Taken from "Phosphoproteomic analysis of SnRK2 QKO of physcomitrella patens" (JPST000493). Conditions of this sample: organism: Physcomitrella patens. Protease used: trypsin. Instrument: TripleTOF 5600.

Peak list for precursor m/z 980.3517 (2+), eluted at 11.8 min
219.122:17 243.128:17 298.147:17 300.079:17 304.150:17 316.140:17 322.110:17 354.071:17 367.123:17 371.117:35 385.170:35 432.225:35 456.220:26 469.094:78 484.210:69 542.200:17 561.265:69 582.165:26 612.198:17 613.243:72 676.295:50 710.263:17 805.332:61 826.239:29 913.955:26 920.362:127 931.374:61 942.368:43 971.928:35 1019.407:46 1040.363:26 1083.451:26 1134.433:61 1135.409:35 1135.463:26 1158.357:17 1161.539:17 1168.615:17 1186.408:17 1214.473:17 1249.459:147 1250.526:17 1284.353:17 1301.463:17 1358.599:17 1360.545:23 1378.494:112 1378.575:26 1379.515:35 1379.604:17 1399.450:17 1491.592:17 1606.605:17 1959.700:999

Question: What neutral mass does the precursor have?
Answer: With 1.00728 as the proton mass, (m/z − 1.00728) × 2 = 1958.689 Da.

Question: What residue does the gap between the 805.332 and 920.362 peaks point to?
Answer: Observed difference: 115.030. Matching residue: aspartate (D). Residue mass: 115.027.

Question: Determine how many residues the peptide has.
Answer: 16 amino acid residues.

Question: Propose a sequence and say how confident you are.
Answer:
* ADS(+79.97)DLEDDVDEDEQER	99%

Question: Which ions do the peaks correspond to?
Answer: 432.225 (y3 +QER), 561.265 (y4 +E), 676.295 (y5 +D), 805.332 (y6 +E), 920.362 (y7 +D), 1134.433 (y9 +DV), 1249.459 (y10 +D), 1491.592 (y12 +LE), 1606.605 (y13 +D), 354.071 (b3 +ADS(+79.97)), 469.094 (b4 +D), 826.239 (b7 +LED), 1040.363 (b9 +DV), 1399.450 (b12 +DED), 371.117 (b4-98), 484.210 (b5-98), 613.243 (b6-98), 942.368 (b9-98), 1301.463 (b12-98), 931.374 (p-98^2), 1959.700 (p)

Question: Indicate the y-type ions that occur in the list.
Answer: y3, y4, y5, y6, y7, y9, y10, y12 and y13.

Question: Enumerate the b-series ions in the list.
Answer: b3, b4, b7, b9 and b12.

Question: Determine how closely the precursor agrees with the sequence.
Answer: The mass error is -0.7 ppm, as the calculated m/z is 980.3524.

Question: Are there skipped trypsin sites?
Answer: Count: 0.